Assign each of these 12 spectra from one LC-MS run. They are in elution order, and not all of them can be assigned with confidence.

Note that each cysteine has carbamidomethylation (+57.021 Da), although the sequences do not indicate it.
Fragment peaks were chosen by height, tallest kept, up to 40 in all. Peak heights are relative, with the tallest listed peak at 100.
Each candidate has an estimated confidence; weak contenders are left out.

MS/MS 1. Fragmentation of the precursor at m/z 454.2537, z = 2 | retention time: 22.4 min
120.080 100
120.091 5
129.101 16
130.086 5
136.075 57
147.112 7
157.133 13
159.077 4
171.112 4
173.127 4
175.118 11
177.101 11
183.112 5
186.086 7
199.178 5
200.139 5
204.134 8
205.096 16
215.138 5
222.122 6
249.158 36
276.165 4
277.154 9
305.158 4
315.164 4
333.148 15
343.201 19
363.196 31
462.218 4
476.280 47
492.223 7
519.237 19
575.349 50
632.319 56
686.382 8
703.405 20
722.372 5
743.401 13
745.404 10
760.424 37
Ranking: {"FGQVLSTR": "98%"}
Peak labels:
m/z 120.080: F immonium
m/z 575.349: y5
m/z 476.280: y4
m/z 760.424: y7
m/z 363.196: y3
m/z 703.405: y6
m/z 343.201: y6-H2O++
m/z 205.096: b2
m/z 743.401: y7-NH3
m/z 177.101: a2
m/z 175.118: y1
m/z 686.382: y6-NH3
m/z 186.086: int. GQ
m/z 276.165: y2
m/z 305.158: a3

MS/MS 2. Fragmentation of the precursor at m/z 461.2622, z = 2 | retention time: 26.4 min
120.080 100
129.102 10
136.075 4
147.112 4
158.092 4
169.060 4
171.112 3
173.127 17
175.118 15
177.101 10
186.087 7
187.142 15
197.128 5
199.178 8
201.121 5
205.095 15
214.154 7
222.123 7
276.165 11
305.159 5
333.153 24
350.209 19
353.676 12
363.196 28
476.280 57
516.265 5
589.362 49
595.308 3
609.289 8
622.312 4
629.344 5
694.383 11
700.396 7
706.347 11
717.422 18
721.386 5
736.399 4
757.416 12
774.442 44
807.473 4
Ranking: {"FGQILSTR": "99%"}
Peak labels:
m/z 120.080: F immonium
m/z 476.280: y4
m/z 589.362: y5
m/z 774.442: y7
m/z 363.196: y3
m/z 333.153: b3
m/z 350.209: y6-H2O++
m/z 717.422: y6
m/z 173.127: int. LS-CO
m/z 175.118: y1
m/z 205.095: b2
m/z 757.416: y7-NH3
m/z 276.165: y2
m/z 177.101: a2
m/z 700.396: y6-NH3
m/z 186.087: int. GQ
m/z 305.159: a3
m/z 201.121: int. LS
m/z 158.092: y1-NH3

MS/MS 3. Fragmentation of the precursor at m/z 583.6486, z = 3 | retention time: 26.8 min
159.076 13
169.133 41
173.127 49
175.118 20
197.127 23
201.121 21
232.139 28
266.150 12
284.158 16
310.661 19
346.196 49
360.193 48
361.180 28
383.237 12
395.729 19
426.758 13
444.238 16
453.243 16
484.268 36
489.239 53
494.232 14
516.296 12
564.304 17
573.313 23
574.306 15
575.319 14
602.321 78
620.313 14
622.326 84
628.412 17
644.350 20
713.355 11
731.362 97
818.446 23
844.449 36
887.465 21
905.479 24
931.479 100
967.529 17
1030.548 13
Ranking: {"KHEAGVPVSLELQEGR": "99%"}
Peak labels:
m/z 931.479: y8
m/z 731.362: y6
m/z 622.326: b6
m/z 602.321: y5
m/z 489.239: y4
m/z 173.127: int. SL-CO
m/z 360.193: b7++
m/z 169.133: int. VP-CO
m/z 844.449: y7
m/z 361.180: y3
m/z 232.139: y2
m/z 905.479: b9
m/z 818.446: b8
m/z 197.127: int. VP
m/z 201.121: int. SL
m/z 887.465: b9-H2O
m/z 175.118: y1
m/z 564.304: y10++
m/z 284.158: int. PVS
m/z 453.243: b9++
m/z 444.238: b9-H2O++
m/z 574.306: b11++
m/z 1030.548: y9
m/z 266.150: int. PVS-H2O
m/z 713.355: y6-H2O

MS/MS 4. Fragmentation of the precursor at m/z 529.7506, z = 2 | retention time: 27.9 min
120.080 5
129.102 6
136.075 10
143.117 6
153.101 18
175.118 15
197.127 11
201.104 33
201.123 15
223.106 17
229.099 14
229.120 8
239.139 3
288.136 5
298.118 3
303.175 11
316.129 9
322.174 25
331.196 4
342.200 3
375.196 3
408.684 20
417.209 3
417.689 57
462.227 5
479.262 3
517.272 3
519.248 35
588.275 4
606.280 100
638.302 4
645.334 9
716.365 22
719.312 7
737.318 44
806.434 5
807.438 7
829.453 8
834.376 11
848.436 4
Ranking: {"(-17.03)-QLPMSGSAER": "99%"}
Peak labels:
m/z 606.280: y6
m/z 417.689: y8++
m/z 737.318: y7
m/z 519.248: y5
m/z 201.104: int. PM-CO
m/z 322.174: b3
m/z 408.684: y8-H2O++
m/z 175.118: y1
m/z 229.099: int. PM
m/z 834.376: y8
m/z 197.127: a2
m/z 316.129: int. PMS
m/z 719.312: y7-H2O
m/z 462.227: y4
m/z 375.196: y3
m/z 298.118: int. PMS-H2O

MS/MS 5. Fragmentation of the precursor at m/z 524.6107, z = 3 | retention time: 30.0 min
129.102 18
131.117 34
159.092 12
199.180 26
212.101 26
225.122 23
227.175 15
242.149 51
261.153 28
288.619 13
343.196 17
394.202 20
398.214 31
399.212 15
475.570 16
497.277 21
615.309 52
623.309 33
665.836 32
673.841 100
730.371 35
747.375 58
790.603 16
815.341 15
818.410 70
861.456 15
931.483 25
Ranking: {"IQTPNSLASYVHGGK": "99%"}
Peak labels:
m/z 818.410: y8
m/z 747.375: y7
m/z 615.309: y12++
m/z 242.149: b2
m/z 623.309: b6-H2O
m/z 665.836: y13++
m/z 398.214: y4
m/z 261.153: y3
m/z 212.101: int. PN
m/z 931.483: y9
m/z 225.122: b2-NH3
m/z 497.277: y5
m/z 129.102: y1-H2O
m/z 343.196: b3

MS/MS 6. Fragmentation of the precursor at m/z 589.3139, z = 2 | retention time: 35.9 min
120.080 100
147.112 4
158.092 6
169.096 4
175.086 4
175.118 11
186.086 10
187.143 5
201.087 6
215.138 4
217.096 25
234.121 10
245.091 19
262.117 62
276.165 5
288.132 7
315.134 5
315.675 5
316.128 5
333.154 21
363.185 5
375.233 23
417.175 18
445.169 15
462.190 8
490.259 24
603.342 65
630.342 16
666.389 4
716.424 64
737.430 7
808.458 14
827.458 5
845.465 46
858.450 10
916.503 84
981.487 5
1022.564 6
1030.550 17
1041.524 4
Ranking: {"FNAEIIDVTR": "99%"}
Peak labels:
m/z 120.080: F immonium
m/z 916.503: y8
m/z 603.342: y5
m/z 716.424: y6
m/z 262.117: b2
m/z 845.465: y7
m/z 490.259: y4
m/z 375.233: y3
m/z 333.154: b3
m/z 245.091: b2-NH3
m/z 1030.550: y9
m/z 445.169: b4-NH3
m/z 175.118: y1
m/z 234.121: a2
m/z 186.086: int. NA
m/z 201.087: int. AE
m/z 158.092: y1-NH3
m/z 827.458: y7-H2O
m/z 276.165: y2
m/z 316.128: b3-NH3

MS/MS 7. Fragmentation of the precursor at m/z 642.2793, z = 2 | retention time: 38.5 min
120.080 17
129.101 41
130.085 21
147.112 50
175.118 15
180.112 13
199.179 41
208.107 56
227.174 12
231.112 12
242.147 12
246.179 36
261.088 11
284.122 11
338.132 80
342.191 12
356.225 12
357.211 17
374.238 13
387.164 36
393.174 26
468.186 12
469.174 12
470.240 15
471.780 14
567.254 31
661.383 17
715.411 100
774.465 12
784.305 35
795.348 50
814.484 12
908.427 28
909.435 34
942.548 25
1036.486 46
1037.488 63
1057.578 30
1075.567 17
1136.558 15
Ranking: {"(-17.03)-QFQIYDDTDR": "90%"}
Peak labels:
m/z 387.164: b3
m/z 784.305: y6
m/z 120.080: F immonium
m/z 175.118: y1
m/z 231.112: a2

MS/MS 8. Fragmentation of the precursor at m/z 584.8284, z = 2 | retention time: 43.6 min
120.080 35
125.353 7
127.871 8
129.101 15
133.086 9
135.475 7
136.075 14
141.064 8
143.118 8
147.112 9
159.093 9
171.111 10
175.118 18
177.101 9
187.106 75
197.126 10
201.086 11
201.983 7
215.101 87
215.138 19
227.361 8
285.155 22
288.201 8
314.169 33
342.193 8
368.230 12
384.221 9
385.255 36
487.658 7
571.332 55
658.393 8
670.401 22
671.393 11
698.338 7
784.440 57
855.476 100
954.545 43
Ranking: {"DVVANVWPLR": "99%"}
Peak labels:
m/z 855.476: y7
m/z 215.101: b2
m/z 187.106: a2
m/z 784.440: y6
m/z 571.332: y4
m/z 954.545: y8
m/z 385.255: y3
m/z 314.169: b3
m/z 670.401: y5
m/z 285.155: int. VAN
m/z 175.118: y1
m/z 368.230: y3-NH3
m/z 171.111: int. VA
m/z 384.221: int. VVAN
m/z 159.093: W immonium
m/z 288.201: y2
m/z 143.118: int. VA-CO

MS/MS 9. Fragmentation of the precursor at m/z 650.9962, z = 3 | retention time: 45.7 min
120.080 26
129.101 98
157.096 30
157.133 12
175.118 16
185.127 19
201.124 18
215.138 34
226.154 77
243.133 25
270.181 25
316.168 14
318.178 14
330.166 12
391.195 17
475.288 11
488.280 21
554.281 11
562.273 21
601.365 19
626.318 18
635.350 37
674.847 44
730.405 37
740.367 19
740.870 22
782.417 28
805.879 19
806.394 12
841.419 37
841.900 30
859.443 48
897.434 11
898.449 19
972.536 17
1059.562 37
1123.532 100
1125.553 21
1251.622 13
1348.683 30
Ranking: {"GVLAMMPKPEDFPYTVR": "99%"}
Peak labels:
m/z 1123.532: y9
m/z 129.101: a2
m/z 226.154: int. PK
m/z 674.847: y11++
m/z 635.350: y5
m/z 1348.683: y11
m/z 157.096: b2
m/z 782.417: y6
m/z 120.080: F immonium
m/z 270.181: b3
m/z 740.870: y12++ M+1
m/z 562.273: y9++
m/z 740.367: y12++
m/z 805.879: y13++
m/z 185.127: int. LA
m/z 201.124: int. TV
m/z 626.318: y10++
m/z 175.118: y1
m/z 316.168: int. LAM
m/z 318.178: y5++
m/z 1251.622: y10
m/z 157.133: int. LA-CO
m/z 897.434: y7

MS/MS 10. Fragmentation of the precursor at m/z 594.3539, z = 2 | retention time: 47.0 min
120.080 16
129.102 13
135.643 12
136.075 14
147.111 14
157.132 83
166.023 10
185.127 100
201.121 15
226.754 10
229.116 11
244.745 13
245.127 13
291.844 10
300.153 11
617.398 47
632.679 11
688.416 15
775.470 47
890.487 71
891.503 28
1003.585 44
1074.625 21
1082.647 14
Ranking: unassigned

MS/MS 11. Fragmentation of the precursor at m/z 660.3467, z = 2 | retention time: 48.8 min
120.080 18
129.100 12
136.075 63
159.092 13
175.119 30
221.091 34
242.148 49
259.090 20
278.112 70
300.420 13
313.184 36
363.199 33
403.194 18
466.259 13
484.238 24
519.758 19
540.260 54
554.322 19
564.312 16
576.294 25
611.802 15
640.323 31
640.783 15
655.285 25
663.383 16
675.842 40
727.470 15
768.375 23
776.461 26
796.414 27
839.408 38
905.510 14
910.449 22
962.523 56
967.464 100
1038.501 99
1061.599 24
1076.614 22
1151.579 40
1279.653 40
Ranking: {"EEVGELVEFLR": "99%"}
Peak labels:
m/z 962.523: y8
m/z 175.119: y1
m/z 776.461: y6
m/z 1061.599: y9
m/z 259.090: b2
m/z 120.080: F immonium
m/z 663.383: y5
m/z 564.312: y4
m/z 905.510: y7

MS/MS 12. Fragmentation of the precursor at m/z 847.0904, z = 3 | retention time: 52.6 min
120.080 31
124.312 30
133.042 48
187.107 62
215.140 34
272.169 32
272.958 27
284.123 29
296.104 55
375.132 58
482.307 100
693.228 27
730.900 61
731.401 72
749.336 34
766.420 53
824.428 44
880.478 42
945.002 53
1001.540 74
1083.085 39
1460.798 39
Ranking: {"DVCYLEIDAPQGHDAFLIPIPR": "90%"}
Peak labels:
m/z 482.307: y4
m/z 1001.540: y18++
m/z 731.401: y13++ M+1
m/z 187.107: a2
m/z 730.900: y13++
m/z 375.132: b3
m/z 766.420: y14++
m/z 945.002: y17++
m/z 133.042: C(cam) immonium
m/z 880.478: y16++
m/z 1083.085: y19++
m/z 1460.798: y13
m/z 272.169: y2
m/z 120.080: F immonium
m/z 284.123: int. DAP

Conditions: Digestion was done with trypsin. Acquisition: HCD on Orbitrap Exploris 480.